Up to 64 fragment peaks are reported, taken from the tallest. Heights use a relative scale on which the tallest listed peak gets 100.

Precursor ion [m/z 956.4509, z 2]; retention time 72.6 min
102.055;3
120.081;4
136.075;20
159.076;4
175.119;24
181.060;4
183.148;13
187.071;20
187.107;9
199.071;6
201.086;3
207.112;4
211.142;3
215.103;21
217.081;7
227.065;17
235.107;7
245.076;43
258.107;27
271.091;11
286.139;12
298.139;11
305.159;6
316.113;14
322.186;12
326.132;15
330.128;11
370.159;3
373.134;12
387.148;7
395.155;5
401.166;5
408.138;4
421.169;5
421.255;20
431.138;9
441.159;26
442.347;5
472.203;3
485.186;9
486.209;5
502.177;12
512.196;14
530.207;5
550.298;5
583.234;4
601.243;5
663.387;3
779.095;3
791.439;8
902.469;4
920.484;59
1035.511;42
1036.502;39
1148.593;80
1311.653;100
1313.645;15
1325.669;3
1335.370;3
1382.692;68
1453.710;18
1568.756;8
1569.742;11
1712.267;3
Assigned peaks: a1 at 102.055, imm(F) at 120.081, imm(Y) at 136.075, internal DA-CO at 159.076, y1 at 175.119, internal DA at 187.071, internal DV-CO at 187.107, internal AY-CO at 207.112, internal DV at 215.103, a2 at 217.081, b2-H2O at 227.065, internal AY at 235.107, b2 at 245.076, internal EQ at 258.107, internal VDA at 286.139, y2-NH3 at 305.159, y2 at 322.186, b3-H2O at 326.132, internal DVD at 330.128, internal DEQ at 373.134, internal DVDA at 401.166, internal DAAY at 421.169, y3 at 421.255, b4-H2O at 441.159, b5-H2O at 512.196, b5 at 530.207, y4 at 550.298, b6-H2O at 583.234, b6 at 601.243, y5 at 663.387, y6 at 791.439, y7-H2O at 902.469, y7 at 920.484, y8 at 1035.511, y9 at 1148.593, y10 at 1311.653, y11 at 1382.692, y13 at 1568.756
Candidate: EDVDAAYIDEQLEVFR
How sure: firm, 99%
Competing matches: none
PTMs: none; Elemental formula: C84H126N20O31; Error: -1.3 ppm; Bonds covered: 13 of 15; Protein match: Elongation factor Ts (tsf, A0AA87TEG1); Precursor neutral mass: 1910.887 Da

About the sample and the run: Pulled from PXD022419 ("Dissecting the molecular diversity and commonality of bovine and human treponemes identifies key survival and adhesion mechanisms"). The sample: material: cell pellet. The proteins were cleaved with trypsin. Analysis was carried out on Q Exactive.